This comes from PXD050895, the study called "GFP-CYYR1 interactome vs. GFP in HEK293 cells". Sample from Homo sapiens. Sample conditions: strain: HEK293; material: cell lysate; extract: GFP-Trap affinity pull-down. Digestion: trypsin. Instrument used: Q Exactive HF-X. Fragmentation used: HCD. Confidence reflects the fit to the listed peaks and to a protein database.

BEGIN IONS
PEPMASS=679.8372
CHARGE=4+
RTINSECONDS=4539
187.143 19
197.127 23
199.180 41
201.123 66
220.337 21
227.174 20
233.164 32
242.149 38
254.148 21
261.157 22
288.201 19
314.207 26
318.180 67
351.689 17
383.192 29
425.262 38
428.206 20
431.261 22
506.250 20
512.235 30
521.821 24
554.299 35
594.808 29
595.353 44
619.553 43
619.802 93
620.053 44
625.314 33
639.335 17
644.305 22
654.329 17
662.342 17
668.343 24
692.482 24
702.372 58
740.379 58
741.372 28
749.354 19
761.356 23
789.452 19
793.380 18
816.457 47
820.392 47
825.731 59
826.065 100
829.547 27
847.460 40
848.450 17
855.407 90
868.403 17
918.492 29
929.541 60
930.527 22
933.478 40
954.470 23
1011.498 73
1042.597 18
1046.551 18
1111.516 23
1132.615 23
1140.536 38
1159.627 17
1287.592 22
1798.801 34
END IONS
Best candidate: IGAPGVEEIKSNSFFEGVDWEHIR
Assignment confidence: very high
Calculated mass: 2715.3293 Da | Cleavages seen: 13 of 23 | Source protein: Serine/threonine-protein kinase 38 (STK38, Q15208) | Protein's organism: Homo sapiens | Neutral mass: 2715.320 Da | Residues whose order the peaks leave open: I1-A3, G5-V6, E7-N12, S13-F14, I23-R24
Assigned peaks:
242.149: b3
254.148: int. PGV
288.201: y2
383.192: int. PGVE
425.262: y3
428.206: y6++
506.250: y8++
512.235: int. PGVEE
554.299: y4
619.553: y21++++
619.802: y21++++ isotope
620.053: y21++++ 2nd isotope
625.314: int. PGVEEI
644.305: y10++
740.379: y5
761.356: y12++
793.380: y20+++
825.731: y21+++
826.065: y21+++ isotope
848.450: b9-H2O
855.407: y6
954.470: y7
1011.498: y8
1111.516: y18++
1140.536: y9
1287.592: y10
Further peaks fit a co-eluting peptide: GLFIIDDKGILR/2 at m/z 680.40, with b3 318.180, b4 431.261, y7 816.457, y8 929.541